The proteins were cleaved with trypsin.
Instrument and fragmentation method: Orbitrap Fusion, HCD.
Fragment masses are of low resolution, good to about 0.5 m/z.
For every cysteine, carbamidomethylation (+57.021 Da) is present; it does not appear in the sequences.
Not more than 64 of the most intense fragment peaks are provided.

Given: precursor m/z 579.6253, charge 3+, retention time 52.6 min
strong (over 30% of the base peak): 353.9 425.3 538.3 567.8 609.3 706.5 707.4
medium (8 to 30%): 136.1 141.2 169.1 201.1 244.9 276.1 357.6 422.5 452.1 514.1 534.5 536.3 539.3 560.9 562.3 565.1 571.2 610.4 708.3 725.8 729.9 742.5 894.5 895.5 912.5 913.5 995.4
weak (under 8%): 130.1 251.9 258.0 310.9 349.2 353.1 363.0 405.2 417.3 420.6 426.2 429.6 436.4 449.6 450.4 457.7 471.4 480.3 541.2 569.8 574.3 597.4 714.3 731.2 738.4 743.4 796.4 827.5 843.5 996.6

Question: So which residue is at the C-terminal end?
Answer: Arginine [R].

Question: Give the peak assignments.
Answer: 425.3 (y3) | 538.3 (y4) | 609.3 (y5) | 706.5 (y6) | 353.9 (y6^2+) | 894.5 (y8) | 995.4 (y9) | 480.3 (b4) | 843.5 (b7) | 422.5 (b7^2+) | 565.1 (b10^2+) | 738.4 (b13^2+) | 562.3 (b5-NH3) | 912.5 (b8-H2O) | 201.1 (a2) | 714.3 (a6) | 136.1 (imm(Y)) | 426.2 (y3 M+1) | 539.3 (y4 M+1) | 610.4 (y5 M+1) | 707.4 (y6 M+1) | 895.5 (y8 M+1) | 913.5 (b8-H2O M+1)

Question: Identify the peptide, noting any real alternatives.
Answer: DLNHVYTSTPALYSR, probability 0.99

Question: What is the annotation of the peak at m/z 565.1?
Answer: Identity of m/z 565.1: b10^2+ - the first 10 residues (DLNHVYTSTP), charge 2+.